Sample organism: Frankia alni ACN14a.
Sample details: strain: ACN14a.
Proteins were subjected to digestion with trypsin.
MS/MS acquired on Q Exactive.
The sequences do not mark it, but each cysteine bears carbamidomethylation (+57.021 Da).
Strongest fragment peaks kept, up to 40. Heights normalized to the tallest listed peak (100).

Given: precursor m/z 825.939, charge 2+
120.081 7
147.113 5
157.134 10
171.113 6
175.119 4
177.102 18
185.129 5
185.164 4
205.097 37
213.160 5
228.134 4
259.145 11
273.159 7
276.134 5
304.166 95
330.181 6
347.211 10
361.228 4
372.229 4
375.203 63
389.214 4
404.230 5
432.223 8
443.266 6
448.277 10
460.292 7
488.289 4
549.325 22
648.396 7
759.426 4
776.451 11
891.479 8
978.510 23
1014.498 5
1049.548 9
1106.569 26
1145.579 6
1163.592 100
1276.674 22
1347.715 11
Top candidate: GFVAIGGASDQVTTSLK
Estimated probability: 99%
Intensity explained: 87%
Bonds covered: 13 of 16
Protein: Proteasome subunit alpha (prcA, Q0RLT6)
Taxon: Frankia alni
Residues whose order the peaks leave open: G1-F2, T14-L16
Peak labels:
y12: 1163.59
b3: 304.17
b4: 375.20
b2: 205.10
y11: 1106.57
y9: 978.51
y13: 1276.67
y5: 549.33
a2: 177.10
y14: 1347.72
y7: 776.45
int(AI-28): 157.13
y4: 448.28
a4: 347.21
y10: 1049.55
y8: 891.48
y6: 648.40
Imm-F: 120.08
a5: 460.29
int(VA): 171.11
y12-18: 1145.58
int(AI): 185.13
y1: 147.11
int(QV): 228.13
b5: 488.29
y7-17: 759.43